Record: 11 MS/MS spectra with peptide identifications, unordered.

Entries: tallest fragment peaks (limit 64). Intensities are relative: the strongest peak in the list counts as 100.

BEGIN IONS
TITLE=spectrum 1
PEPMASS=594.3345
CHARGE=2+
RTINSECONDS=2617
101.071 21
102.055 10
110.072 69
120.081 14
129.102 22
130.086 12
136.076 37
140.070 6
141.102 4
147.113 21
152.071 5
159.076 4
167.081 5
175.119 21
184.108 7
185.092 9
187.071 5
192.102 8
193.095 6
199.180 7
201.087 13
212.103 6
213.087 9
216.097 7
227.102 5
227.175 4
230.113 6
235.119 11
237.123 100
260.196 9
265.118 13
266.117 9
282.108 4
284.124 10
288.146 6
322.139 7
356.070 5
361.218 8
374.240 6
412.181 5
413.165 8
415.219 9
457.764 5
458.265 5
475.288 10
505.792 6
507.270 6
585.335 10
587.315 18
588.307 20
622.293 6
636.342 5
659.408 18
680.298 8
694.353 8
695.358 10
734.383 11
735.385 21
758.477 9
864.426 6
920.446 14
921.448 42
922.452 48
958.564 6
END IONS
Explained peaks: 147.11 [y1]; 260.20 [y2]; 374.24 [y3]; 475.29 [y4]; 659.41 [y6]; 758.48 [y7]; 958.56 [y9]; 230.11 [b2]; 129.10 [y1-H2O]; 130.09 [y1-NH3]; 458.27 [y4-NH3]; 212.10 [b2-H2O]; 213.09 [b2-NH3]; 284.12 [b3-NH3]; 412.18 [b4-H2O]; 413.17 [b4-NH3]; 101.07 [a1]; 585.34 [parent-H2O++]; 102.06 [Imm-E]
Match: QTAEVALTNLK (confidence 0.99)
Modifications: none | Formula: C51H90N14O18 | Monoisotopic mass: 1186.6558 Da | Cleavages seen: 7 of 10 | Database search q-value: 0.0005 | Observed mass: 1186.654 Da

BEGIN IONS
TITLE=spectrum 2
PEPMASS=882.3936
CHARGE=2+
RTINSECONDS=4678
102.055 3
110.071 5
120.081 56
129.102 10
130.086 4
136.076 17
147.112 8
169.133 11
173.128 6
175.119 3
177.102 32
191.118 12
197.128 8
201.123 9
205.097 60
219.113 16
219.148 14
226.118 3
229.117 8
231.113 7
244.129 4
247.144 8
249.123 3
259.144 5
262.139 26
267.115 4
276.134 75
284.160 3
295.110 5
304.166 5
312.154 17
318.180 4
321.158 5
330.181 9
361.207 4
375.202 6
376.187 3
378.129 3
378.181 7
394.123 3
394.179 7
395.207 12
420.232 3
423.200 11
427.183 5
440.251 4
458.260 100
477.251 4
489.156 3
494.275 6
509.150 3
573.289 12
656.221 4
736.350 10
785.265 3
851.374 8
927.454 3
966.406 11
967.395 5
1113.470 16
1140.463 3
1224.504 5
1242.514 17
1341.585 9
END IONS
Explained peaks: 147.11 [y1]; 262.14 [y2]; 361.21 [y3]; 458.26 [y4]; 573.29 [y5]; 736.35 [y6]; 851.37 [y7]; 966.41 [y8]; 1113.47 [y9]; 1242.51 [y10]; 1341.59 [y11]; 205.10 [b2]; 276.13 [b3]; 423.20 [b4]; 129.10 [y1-H2O]; 130.09 [y1-NH3]; 244.13 [y2-H2O]; 440.25 [y4-H2O]; 1224.50 [y10-H2O]; 177.10 [a2]; 395.21 [a4]; 169.13 [int(PV-CO)]; 191.12 [int(FA-CO)]; 197.13 [int(PV)]; 201.12 [int(VE-CO)]; 219.11 [int(FA)]; 219.15 [int(FV-CO)]; 229.12 [int(VE)]; 247.14 [int(FV)]; 312.15 [int(DPV)]; 318.18 [int(AFV)]; 376.19 [int(FVE)]; 378.13 [int(FDD)]; 394.12 [int(DDY)]; 427.18 [int(DPVD)]; 509.15 [int(DDYD)]; 102.06 [Imm-E]; 120.08 [Imm-F]; 136.08 [Imm-Y]
Match: GFAFVEFDDYDPVDK (confidence 0.99)
Modifications: none | Formula: C83H110N16O27 | Monoisotopic mass: 1762.7726 Da | Cleavages seen: 13 of 14 | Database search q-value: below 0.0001 | Observed mass: 1762.773 Da

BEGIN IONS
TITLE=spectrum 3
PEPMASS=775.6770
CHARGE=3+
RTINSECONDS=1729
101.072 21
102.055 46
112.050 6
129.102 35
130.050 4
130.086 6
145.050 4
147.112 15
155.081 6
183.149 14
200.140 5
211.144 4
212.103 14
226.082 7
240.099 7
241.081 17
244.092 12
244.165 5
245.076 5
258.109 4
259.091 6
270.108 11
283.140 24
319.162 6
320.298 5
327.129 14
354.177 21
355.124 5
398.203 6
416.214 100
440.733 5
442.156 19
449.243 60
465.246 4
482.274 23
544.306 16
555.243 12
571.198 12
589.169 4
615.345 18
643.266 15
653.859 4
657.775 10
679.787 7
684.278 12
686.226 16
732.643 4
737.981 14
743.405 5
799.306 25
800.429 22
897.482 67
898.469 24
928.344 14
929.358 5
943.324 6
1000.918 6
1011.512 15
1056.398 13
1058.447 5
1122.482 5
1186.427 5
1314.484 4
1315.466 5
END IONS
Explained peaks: 147.11 [y1]; 319.16 [y3]; 416.21 [y4]; 544.31 [y5]; 615.35 [y6]; 743.41 [y7]; 800.43 [y8]; 897.48 [y9]; 449.24 [y9++]; 1011.51 [y10]; 1000.92 [y18++]; 737.98 [y20+++]; 211.14 [b2]; 555.24 [b5]; 684.28 [b6]; 799.31 [b7]; 928.34 [b8]; 1056.40 [b9]; 1314.48 [b11]; 129.10 [y1-H2O]; 130.09 [y1-NH3]; 398.20 [y4-H2O]; 440.73 [y9-NH3++]; 183.15 [a2]; 155.08 [int(PG)]; 200.14 [int(AK)]; 212.10 [int(PN)]; 226.08 [int(EN-H2O)]; 240.10 [int(EQ-H2O)]; 241.08 [int(EE-H2O)]; 244.09 [int(EN)]; 245.08 [int(DE)]; 258.11 [int(EQ)]; 259.09 [int(EE)]; 270.11 [int(PGD)]; 283.14 [int(PGQ)]; 327.13 [int(PND)]; 354.18 [int(PGQA)]; 442.16 [int(PNDD)]; 482.27 [int(PGQAK)]; 571.20 [int(PNDDE)]; 686.23 [int(PNDDED)]; 101.07 [Imm-Q]; 102.06 [Imm-E]
Match: LPNDDEDEQEENPGQAKPGDK (confidence 0.98)
Modifications: none | Formula: C94H145N27O42 | Monoisotopic mass: 2324.0040 Da | Cleavages seen: 17 of 20 | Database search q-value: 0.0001 | Species: Drosophila melanogaster | Observed mass: 2324.009 Da

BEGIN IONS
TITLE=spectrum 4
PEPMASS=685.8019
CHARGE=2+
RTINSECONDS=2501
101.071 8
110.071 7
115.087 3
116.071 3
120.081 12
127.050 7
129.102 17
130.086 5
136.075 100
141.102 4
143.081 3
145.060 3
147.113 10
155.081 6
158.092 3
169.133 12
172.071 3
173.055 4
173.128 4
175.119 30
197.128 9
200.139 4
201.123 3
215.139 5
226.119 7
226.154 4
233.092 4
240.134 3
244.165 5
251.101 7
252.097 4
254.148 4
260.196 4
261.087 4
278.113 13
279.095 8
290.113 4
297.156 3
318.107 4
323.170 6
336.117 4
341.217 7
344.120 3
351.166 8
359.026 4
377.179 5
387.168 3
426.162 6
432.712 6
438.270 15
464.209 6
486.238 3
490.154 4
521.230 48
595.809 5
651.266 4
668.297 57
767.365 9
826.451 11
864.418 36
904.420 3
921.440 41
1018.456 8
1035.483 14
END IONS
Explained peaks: 175.12 [y1]; 377.18 [y3]; 464.21 [y4]; 521.23 [y5]; 668.30 [y6]; 767.37 [y7]; 864.42 [y8]; 432.71 [y8++]; 921.44 [y9]; 1035.48 [y10]; 173.06 [b2]; 336.12 [b3]; 158.09 [y1-NH3]; 651.27 [y6-NH3]; 904.42 [y9-NH3]; 1018.46 [y10-NH3]; 318.11 [b3-H2O]; 490.15 [b5-NH3]; 145.06 [a2]; 155.08 [int(GP)]; 169.13 [int(PV-CO)]; 172.07 [int(NG)]; 197.13 [int(PV)]; 251.10 [int(DY-CO)]; 254.15 [int(GPV)]; 278.11 [int(YN)]; 279.10 [int(DY)]; 120.08 [Imm-F]; 136.08 [Imm-Y]
Match: GDYNGPVFGSSDR (confidence 0.99)
Modifications: none | Formula: C58H83N17O22 | Monoisotopic mass: 1369.5899 Da | Cleavages seen: 10 of 12 | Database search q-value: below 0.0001 | Species: Drosophila melanogaster | Observed mass: 1369.589 Da

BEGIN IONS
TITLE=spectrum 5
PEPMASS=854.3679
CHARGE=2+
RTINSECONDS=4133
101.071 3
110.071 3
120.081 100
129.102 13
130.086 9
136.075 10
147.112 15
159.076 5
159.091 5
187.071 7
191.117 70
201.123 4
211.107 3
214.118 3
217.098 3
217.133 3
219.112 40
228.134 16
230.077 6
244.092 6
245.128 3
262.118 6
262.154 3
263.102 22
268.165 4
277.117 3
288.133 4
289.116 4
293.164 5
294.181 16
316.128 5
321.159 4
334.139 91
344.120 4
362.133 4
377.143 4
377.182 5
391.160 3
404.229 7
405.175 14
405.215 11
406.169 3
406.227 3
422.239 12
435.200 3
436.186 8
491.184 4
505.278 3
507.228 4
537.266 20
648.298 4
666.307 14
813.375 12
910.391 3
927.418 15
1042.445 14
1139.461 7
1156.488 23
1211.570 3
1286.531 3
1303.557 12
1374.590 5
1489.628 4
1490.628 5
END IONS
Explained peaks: 147.11 [y1]; 294.18 [y2]; 422.24 [y3]; 537.27 [y4]; 666.31 [y5]; 813.38 [y6]; 927.42 [y7]; 1156.49 [y9]; 1303.56 [y10]; 1374.59 [y11]; 1489.63 [y12]; 219.11 [b2]; 334.14 [b3]; 405.18 [b4]; 129.10 [y1-H2O]; 130.09 [y1-NH3]; 404.23 [y3-H2O]; 405.22 [y3-NH3]; 648.30 [y5-H2O]; 910.39 [y7-NH3]; 1139.46 [y9-NH3]; 1286.53 [y10-NH3]; 316.13 [b3-H2O]; 191.12 [a2]; 377.18 [a4]; 159.08 [int(DA-CO)]; 187.07 [int(DA)]; 230.08 [int(ND)]; 244.09 [int(DQ)]; 262.12 [int(FN)]; 263.10 [int(FD)]; 277.12 [int(FE)]; 344.12 [int(NDN)]; 377.14 [int(FND)]; 391.16 [int(NFE)]; 491.18 [int(FNDN)]; 101.07 [Imm-Q]; 120.08 [Imm-F]; 1490.63 [y12 M+1]
Match: AFDAFNDNFEDQFK (confidence 0.99)
Modifications: none | Formula: C78H102N18O26 | Monoisotopic mass: 1706.7213 Da | Cleavages seen: 11 of 13 | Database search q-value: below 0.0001 | Species: Drosophila melanogaster | Observed mass: 1706.721 Da

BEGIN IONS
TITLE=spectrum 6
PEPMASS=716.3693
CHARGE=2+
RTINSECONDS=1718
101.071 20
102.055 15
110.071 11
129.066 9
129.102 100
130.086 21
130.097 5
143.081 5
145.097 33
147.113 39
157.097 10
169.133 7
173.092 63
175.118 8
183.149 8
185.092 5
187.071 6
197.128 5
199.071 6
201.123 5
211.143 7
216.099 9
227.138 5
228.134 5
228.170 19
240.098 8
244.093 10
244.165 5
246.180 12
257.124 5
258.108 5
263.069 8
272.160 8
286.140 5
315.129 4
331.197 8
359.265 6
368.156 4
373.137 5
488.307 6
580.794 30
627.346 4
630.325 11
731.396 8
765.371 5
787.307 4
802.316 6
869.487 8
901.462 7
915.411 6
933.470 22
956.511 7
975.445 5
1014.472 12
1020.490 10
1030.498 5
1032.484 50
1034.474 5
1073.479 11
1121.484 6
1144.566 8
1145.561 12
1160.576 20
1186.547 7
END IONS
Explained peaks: 147.11 [y1]; 246.18 [y2]; 359.27 [y3]; 488.31 [y4]; 731.40 [y6]; 1032.48 [y9]; 1160.58 [y10]; 580.79 [y10++]; 630.33 [y11++]; 173.09 [b2]; 272.16 [b3]; 1073.48 [b10]; 1186.55 [b11]; 129.10 [y1-H2O]; 130.09 [y1-NH3]; 228.17 [y2-H2O]; 1014.47 [y9-H2O]; 145.10 [a2]; 244.17 [a3]; 187.07 [int(GE)]; 216.10 [int(NE-CO)]; 244.09 [int(NE)]; 373.14 [int(NEE)]; 102.06 [Imm-E]
Match: TAVKGEDNEELVK (confidence 0.99)
Modifications: none | Formula: C60H102N16O24 | Monoisotopic mass: 1430.7253 Da | Cleavages seen: 8 of 12 | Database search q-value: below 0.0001 | Species: Drosophila melanogaster | Observed mass: 1430.724 Da

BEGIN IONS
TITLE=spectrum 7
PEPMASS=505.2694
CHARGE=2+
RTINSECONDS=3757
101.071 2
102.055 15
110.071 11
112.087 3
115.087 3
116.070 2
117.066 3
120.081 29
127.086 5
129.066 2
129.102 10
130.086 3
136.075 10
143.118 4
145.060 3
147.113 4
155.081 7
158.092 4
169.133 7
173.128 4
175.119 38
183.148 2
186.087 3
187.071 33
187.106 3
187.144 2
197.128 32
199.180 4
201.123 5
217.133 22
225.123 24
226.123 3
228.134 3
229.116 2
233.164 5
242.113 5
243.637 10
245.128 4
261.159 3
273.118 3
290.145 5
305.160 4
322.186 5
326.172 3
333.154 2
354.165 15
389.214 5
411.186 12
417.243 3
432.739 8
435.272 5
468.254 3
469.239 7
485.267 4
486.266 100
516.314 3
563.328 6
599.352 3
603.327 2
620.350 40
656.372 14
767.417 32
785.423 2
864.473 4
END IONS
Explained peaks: 175.12 [y1]; 290.15 [y2]; 389.21 [y3]; 486.27 [y4]; 243.64 [y4++]; 599.35 [y5]; 656.37 [y6]; 225.12 [b2]; 354.17 [b3]; 411.19 [b4]; 158.09 [y1-NH3]; 273.12 [y2-NH3]; 468.25 [y4-H2O]; 469.24 [y4-NH3]; 197.13 [a2]; 326.17 [a3]; 187.07 [int(EG)]; 101.07 [Imm-Q]; 102.06 [Imm-E]; 112.09 [Imm-R-NH3]
Match: (-17.03)-QLEGLPVDR (confidence 0.99)
Modifications: cyclisation to pyroglutamate on the N-terminus | Formula: C44H72N12O15 | Monoisotopic mass: 1008.5240 Da | Cleavages seen: 7 of 8 | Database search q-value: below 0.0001 | Species: Drosophila melanogaster | Observed mass: 1008.524 Da

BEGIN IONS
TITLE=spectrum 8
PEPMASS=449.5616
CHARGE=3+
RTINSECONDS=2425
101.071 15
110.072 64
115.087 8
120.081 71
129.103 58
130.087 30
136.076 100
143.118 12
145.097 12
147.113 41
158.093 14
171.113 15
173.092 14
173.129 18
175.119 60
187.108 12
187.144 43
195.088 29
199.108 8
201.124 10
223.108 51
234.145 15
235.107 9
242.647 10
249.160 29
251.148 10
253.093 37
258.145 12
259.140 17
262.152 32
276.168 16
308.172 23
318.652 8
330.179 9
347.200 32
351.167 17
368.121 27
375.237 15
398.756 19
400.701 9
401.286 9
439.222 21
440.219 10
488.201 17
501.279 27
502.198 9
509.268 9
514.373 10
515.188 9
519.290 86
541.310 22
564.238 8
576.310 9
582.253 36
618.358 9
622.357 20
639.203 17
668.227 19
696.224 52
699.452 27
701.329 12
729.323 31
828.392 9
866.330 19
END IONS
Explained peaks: 175.12 [y1]; 276.17 [y2]; 519.29 [y5]; 618.36 [y6]; 582.25 [b5]; 729.32 [b6]; 828.39 [b7]; 158.09 [y1-NH3]; 259.14 [y2-NH3]; 330.18 [y3-NH3]; 501.28 [y5-H2O]; 564.24 [b5-H2O]; 187.14 [a2]; 701.33 [a6]; 368.12 [int(DHD)]; 515.19 [int(DHDF)]; 110.07 [Imm-H]; 120.08 [Imm-F]
Match: TLDHDFVATATR (confidence 0.99)
Modifications: none | Formula: C58H91N17O20 | Monoisotopic mass: 1345.6626 Da | Cleavages seen: 5 of 11 | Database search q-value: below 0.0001 | Observed mass: 1345.663 Da

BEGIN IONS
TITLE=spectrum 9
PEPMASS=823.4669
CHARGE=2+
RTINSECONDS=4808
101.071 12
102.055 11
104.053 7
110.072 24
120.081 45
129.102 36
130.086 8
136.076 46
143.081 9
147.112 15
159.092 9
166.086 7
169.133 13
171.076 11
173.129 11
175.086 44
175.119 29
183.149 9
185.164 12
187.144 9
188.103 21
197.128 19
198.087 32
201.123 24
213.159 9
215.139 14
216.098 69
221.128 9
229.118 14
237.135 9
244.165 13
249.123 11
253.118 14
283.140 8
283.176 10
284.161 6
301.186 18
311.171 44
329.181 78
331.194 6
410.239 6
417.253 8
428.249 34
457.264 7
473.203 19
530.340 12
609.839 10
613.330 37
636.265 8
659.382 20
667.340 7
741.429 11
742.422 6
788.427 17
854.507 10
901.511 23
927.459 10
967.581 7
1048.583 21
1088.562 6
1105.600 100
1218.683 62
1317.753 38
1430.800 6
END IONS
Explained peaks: 175.12 [y1]; 417.25 [y3]; 530.34 [y4]; 659.38 [y5]; 788.43 [y6]; 901.51 [y7]; 1048.58 [y8]; 1105.60 [y9]; 1218.68 [y10]; 609.84 [y10++]; 1317.75 [y11]; 216.10 [b2]; 329.18 [b3]; 428.25 [b4]; 198.09 [b2-H2O]; 311.17 [b3-H2O]; 410.24 [b4-H2O]; 188.10 [a2]; 301.19 [a3]; 185.16 [int(IV-CO)]; 187.14 [int(TI-CO)]; 197.13 [int(TI-H2O)]; 213.16 [int(IV)]; 215.14 [int(TI)]; 102.06 [Imm-E]; 120.08 [Imm-F]
Match: NTIVLGFLEELNKR (confidence 0.99)
Modifications: none | Formula: C74H124N20O22 | Monoisotopic mass: 1644.9199 Da | Cleavages seen: 11 of 13 | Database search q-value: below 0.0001 | Observed mass: 1644.919 Da

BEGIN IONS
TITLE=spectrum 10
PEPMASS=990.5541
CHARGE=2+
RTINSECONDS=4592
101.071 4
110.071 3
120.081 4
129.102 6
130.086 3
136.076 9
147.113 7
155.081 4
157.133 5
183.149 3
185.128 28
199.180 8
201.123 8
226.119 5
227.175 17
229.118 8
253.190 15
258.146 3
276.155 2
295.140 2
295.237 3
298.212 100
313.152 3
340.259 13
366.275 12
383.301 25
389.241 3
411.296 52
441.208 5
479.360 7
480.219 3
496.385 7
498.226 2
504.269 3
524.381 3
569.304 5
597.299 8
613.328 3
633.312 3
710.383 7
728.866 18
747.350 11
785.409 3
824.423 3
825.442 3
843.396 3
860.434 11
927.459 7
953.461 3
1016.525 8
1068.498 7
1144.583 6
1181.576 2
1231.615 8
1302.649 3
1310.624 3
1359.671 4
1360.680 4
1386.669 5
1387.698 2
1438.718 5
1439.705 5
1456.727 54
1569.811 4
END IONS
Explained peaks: 147.11 [y1]; 276.16 [y2]; 389.24 [y3]; 504.27 [y4]; 633.31 [y5]; 747.35 [y6]; 860.43 [y7]; 1016.53 [y9]; 1144.58 [y11]; 1231.62 [y12]; 1302.65 [y13]; 1359.67 [y14]; 1456.73 [y15]; 728.87 [y15++]; 1569.81 [y16]; 785.41 [y16++]; 185.13 [b2]; 298.21 [b3]; 411.30 [b4]; 524.38 [b5]; 129.10 [y1-H2O]; 130.09 [y1-NH3]; 258.15 [y2-H2O]; 1438.72 [y15-H2O]; 1439.71 [y15-NH3]; 157.13 [a2]; 383.30 [a4]; 496.39 [a5]; 155.08 [int(PG)]; 199.18 [int(LL-CO)]; 201.12 [int(DL-CO)]; 226.12 [int(PGA)]; 227.18 [int(LL)]; 229.12 [int(DL)]; 313.15 [int(PGAS)]; 340.26 [int(LLL)]; 441.21 [int(PGASGA)]; 1360.68 [y14 M+1]
Match: LALLLPGASGAGVINEDLEK (confidence 0.99)
Modifications: none | Formula: C88H150N22O29 | Monoisotopic mass: 1979.0939 Da | Cleavages seen: 16 of 19 | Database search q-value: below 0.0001 | Species: Drosophila melanogaster | Observed mass: 1979.094 Da

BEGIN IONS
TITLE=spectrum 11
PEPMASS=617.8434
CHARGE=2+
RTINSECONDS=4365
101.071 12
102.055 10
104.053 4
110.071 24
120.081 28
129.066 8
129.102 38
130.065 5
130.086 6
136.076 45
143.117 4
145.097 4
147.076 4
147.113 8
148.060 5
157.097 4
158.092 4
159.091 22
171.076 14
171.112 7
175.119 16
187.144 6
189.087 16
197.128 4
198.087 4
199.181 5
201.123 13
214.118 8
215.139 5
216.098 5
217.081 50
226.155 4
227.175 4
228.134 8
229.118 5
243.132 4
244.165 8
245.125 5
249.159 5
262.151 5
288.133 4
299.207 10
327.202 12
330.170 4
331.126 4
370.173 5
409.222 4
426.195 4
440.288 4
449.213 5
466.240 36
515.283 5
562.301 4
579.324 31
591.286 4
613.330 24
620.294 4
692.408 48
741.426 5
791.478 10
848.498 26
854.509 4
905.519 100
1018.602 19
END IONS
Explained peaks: 175.12 [y1]; 262.15 [y2]; 409.22 [y3]; 466.24 [y4]; 579.32 [y5]; 692.41 [y6]; 791.48 [y7]; 848.50 [y8]; 905.52 [y9]; 1018.60 [y10]; 217.08 [b2]; 330.17 [b3]; 158.09 [y1-NH3]; 245.13 [y2-NH3]; 449.21 [y4-NH3]; 562.30 [y5-NH3]; 426.20 [b5-H2O]; 189.09 [a2]; 129.10 [int(GV-CO)]; 143.12 [int(IG-CO)]; 157.10 [int(GV)]; 171.11 [int(IG)]; 199.18 [int(LL-CO)]; 201.12 [int(DI-CO)]; 214.12 [int(GGV)]; 227.18 [int(LL)]; 228.13 [int(IGG)]; 229.12 [int(DI)]; 327.20 [int(IGGV)]; 120.08 [Imm-F]
Match: TDIGGVLLGFSR (confidence 0.99)
Modifications: none | Formula: C55H91N15O17 | Monoisotopic mass: 1233.6717 Da | Cleavages seen: 10 of 11 | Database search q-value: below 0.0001 | Species: Drosophila melanogaster | Observed mass: 1233.672 Da

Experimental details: The sample derives from Drosophila melanogaster. Protease used: trypsin. MS2 spectra: HCD, acquired on Q Exactive.